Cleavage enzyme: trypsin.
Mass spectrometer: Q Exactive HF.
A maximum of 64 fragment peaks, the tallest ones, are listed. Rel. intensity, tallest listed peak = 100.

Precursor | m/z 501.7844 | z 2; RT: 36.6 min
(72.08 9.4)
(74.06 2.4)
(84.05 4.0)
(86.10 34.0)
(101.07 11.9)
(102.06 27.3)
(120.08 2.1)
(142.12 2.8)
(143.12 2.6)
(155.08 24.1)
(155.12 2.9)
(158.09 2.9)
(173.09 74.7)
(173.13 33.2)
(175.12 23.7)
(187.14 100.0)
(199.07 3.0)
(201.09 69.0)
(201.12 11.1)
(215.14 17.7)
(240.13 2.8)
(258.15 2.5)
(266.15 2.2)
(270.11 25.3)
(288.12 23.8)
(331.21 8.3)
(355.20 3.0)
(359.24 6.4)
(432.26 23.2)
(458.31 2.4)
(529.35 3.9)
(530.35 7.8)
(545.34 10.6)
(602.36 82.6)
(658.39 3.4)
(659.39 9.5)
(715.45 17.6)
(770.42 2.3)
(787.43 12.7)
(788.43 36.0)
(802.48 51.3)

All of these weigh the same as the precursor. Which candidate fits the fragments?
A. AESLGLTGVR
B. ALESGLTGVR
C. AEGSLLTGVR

Answer: A
Matching b and y ions: 9 for A, 5 for B and 6 for C.

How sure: confident
Assigned peaks:
175.12	y1
331.21	y3
432.26	y4
545.34	y5
602.36	y6
715.45	y7
802.48	y8
201.09	b2
288.12	b3
158.09	y1-NH3
270.11	b3-H2O
173.09	a2
173.13	SL-CO internal
201.12	SL internal
240.13	SLG-H2O internal
258.15	SLG internal
72.08	V immonium
74.06	T immonium
84.05	E-H2O immonium
86.10	L/I immonium
102.06	E immonium
Further peaks fit a co-eluting peptide: TIEEAVAIR, 2+, precursor 501.28. Ions: b2 215.14, y3 359.24, y5 529.35, y6 658.39, y7 787.43